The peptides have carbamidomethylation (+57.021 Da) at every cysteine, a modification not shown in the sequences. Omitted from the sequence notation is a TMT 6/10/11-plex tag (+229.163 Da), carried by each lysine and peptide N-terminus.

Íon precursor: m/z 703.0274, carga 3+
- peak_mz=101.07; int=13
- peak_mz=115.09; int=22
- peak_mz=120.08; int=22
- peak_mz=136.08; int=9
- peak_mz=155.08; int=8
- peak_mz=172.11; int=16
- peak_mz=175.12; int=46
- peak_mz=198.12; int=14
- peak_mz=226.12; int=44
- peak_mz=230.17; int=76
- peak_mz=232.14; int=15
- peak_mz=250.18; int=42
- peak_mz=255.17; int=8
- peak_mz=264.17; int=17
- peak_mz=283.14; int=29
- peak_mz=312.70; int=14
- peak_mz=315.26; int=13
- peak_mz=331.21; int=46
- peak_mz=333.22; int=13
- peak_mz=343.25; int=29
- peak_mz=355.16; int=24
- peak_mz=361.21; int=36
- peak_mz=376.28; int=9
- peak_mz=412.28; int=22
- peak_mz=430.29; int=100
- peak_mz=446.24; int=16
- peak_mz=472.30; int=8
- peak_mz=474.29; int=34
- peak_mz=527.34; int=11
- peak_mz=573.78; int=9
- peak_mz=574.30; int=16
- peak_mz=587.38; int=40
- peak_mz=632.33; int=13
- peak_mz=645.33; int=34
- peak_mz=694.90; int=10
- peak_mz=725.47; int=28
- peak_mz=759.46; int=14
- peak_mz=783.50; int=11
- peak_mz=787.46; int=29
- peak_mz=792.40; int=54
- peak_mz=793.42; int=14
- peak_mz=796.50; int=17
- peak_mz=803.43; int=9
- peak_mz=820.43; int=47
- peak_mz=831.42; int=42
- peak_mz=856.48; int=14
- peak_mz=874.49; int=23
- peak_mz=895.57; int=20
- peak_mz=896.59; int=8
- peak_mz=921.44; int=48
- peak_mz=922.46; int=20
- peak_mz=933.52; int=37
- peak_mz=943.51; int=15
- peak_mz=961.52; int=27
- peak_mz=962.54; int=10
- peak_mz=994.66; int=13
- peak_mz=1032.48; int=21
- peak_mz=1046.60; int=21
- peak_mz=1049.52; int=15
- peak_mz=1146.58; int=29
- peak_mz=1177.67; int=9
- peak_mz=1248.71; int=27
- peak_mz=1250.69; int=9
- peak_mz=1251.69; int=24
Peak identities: 175.12 is y1 | 232.14 is y2 | 331.21 is y3 | 446.24 is y4 | 574.30 is y5 | 645.33 is y6 | 792.40 is y7 | 921.44 is y8 | 573.78 is y10++ | 343.25 is b1 | 430.29 is b2 | 527.34 is b3 | 787.46 is b5 | 874.49 is b6 | 961.52 is b7 | 1032.48 is y9-NH3 | 412.28 is b2-H2O | 856.48 is b6-H2O | 943.51 is b7-H2O | 315.26 is a1 | 759.46 is a5 | 933.52 is a7 | 198.12 is internal-PQ-CO | 226.12 is internal-PQ | 355.16 is internal-PQE | 101.07 is Q immonium | 120.08 is F immonium | 136.08 is Y immonium | 230.17 is tag ion
Ranked matches:
- LSPPYSSPQEFAQDVGR (prob. 99%)
Modifications: only the fixed ones
Formula: C91[13C]4H144N23[15N]O30
Precursor error: +0.9 ppm
Matched intensity: 55%
Cleavages seen: 14 of 16
Residues the ladder does not order: P4-Y5, P8-Q9

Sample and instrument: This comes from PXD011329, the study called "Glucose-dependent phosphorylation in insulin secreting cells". Taxonomy: Rattus norvegicus. Conditions of this sample: strain: INS-1E; material: cell lysate; medium: Krebs-Ringer bicarbonate HEPES buffer; multiplexed conditions: high glucose 16.7 mM and low glucose 2.5 mM at 5, 30 and 60 min. The protease used was trypsin. Instrument for these spectra: LTQ Orbitrap Elite.